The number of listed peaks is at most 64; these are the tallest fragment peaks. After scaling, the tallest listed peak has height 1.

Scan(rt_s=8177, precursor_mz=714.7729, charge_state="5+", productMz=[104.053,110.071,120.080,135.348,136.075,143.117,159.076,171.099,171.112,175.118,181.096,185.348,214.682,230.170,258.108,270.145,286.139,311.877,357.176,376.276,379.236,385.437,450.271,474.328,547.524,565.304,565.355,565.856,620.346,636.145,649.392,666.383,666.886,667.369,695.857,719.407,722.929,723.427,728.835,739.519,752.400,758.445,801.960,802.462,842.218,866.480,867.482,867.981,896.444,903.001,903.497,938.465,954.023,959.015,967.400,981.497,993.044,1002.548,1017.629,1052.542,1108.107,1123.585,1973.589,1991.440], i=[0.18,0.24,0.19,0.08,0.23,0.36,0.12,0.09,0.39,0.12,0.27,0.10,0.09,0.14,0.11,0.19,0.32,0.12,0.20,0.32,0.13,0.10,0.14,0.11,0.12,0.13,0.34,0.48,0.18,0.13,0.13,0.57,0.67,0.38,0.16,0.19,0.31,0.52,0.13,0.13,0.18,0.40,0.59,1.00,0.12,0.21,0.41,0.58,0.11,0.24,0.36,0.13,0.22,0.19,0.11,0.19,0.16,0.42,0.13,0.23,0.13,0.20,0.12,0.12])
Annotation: 104.05 (M immonium) | 110.07 (H immonium) | 136.08 (Y immonium) | 143.12 (a2) | 171.11 (b2) | 175.12 (y1) | 230.17 (cleaved tag) | 258.11 (internal ADA) | 270.15 (internal PTA) | 286.14 (b3) | 357.18 (b4) | 565.36 (y7++) | 666.38 (y9++) | 666.89 (y9++ M+1) | 722.93 (y10++) | 723.43 (y10++ M+1) | 758.45 (y11++) | 801.96 (y12++) | 802.46 (y12++ M+1) | 867.48 (y13++) | 867.98 (y13++ M+1) | 903.00 (y14++) | 903.50 (y14++ M+1) | 993.04 (y16-H2O++)
Peptide candidates:
1. VADALTQAVAHM[+15.9949]DDLPTAMSALSDLHAYK[+229.1629]LR - 85%
Modifications: oxidation on M12 and a TMT 6/10/11-plex tag on K29
Elemental formula: C152[13C]4H254N41[15N]O49S2
Precursor mass error: +1.7 ppm
Cleavages seen: 11 of 30
Measured neutral mass: 3568.828 Da
Residues the ladder does not order: V1-A2, L5-T17, S23-D24, L25-L30

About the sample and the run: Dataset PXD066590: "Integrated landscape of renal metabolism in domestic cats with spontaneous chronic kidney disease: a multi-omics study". The origin of the sample is Felis catus. Sample conditions: material: kidney medulla. Proteolysis was carried out with trypsin. These spectra were measured on Orbitrap Fusion Lumos.